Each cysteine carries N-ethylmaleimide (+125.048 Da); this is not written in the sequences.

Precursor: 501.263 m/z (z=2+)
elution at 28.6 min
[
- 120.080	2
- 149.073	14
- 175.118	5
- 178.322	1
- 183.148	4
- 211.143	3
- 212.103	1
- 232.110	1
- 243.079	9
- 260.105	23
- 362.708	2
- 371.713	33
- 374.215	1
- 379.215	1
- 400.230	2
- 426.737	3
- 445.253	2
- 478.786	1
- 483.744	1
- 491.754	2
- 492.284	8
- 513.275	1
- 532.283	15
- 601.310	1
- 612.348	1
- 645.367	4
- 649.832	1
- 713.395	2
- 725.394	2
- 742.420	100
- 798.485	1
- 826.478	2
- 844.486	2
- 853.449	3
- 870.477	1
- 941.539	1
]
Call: MQPLSAAQR (prob. 99%)
PTMs: none; Molecular formula: C41H72N14O13S; Theoretical neutral mass: 1000.5124 Da; Share of listed intensity explained: 82%; Order not fixed by the main ion series: A7-Q8
Fragment assignments: y1 at 175.118, int. PL-CO at 183.148, int. PL at 211.143, a2 at 232.110, b2-NH3 at 243.079, b2 at 260.105, y7-H2O^2+ at 362.708, y7^2+ at 371.713, y3 at 374.215, y8-H2O^2+ at 426.737, y4 at 445.253, y5 at 532.283, y6 at 645.367, y7-NH3 at 725.394, y7 at 742.420, y8-NH3 at 853.449, y8 at 870.477

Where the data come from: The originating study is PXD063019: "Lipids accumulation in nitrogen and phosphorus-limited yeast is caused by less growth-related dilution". The study covers Yarrowia lipolytica and Rhodotorula toruloides. Sample conditions: strain: IFO0880; material: cells; method: label-free data-dependent acquisition, Orbitrap Fusion Lumos. The peptides come from proteins digested with trypsin. Fragmentation was done with HCD.